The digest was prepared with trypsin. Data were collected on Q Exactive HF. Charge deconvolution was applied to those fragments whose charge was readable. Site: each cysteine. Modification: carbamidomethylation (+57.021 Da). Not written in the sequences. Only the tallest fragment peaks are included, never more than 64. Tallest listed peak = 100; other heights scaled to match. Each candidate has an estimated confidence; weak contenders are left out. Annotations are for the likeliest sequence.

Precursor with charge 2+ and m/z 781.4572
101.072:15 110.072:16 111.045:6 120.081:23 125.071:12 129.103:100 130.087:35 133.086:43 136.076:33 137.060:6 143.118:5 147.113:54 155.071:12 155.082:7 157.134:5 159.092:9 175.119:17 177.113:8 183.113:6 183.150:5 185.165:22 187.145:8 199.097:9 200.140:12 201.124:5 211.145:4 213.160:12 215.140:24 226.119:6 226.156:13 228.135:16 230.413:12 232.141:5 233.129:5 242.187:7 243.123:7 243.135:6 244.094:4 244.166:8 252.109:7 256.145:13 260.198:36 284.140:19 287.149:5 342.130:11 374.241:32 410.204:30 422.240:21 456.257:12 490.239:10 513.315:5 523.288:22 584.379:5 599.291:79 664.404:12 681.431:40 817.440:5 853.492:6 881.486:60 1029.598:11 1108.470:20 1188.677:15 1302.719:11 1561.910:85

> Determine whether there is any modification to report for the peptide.
Negative.

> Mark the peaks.
147.11 y1 +K, 260.20 y2 +L, 374.24 y3 +N, 584.38 y5 +PL, 681.43 y6 +P, 243.14 b2 +IE, 456.26 b4 +GR, 881.49 b9, 1188.68 b12 +PPL, 1302.72 b13 +N, 129.10 y1-H2O, 130.09 y1-NH3, 242.19 y2-H2O, 664.40 y6-NH3, 215.14 a2, 853.49 a9, 1561.91 prec, 226.12 int. PGA, 422.24 int. PPLN, 523.29 int. PGASLP

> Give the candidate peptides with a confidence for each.
IEGRPGASLPPLNLK
Estimated confidence: 0.99

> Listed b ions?
b2, b4, b9, b12 and b13.

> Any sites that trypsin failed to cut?
None present.

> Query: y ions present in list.
y1, y2, y3, y5 and y6.

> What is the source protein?
Pyruvate carboxylase, mitochondrial (Pc, Q05920), residues 974 to 988 (other genes whose proteins hold it: 1).